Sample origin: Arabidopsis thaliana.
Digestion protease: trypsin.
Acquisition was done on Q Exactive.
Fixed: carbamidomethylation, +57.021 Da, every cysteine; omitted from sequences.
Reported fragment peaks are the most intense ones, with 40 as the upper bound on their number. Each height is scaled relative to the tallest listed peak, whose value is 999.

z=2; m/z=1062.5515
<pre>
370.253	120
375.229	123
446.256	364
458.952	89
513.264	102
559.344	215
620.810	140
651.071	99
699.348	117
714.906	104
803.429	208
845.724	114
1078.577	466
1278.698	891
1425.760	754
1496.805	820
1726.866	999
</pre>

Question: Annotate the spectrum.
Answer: 375.23 [y_3 +VEK], 446.26 [y_4 +A], 559.34 [y_5 +I], 1078.58 [y_9], 1278.70 [y_11 +SL], 1425.76 [y_12 +F], 1496.81 [y_13 +A], 1726.87 [y_15 +DD], 513.26 [b_5]

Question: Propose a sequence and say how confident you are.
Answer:
  LGNLDDAFSLYEQVIAVEK - 0.99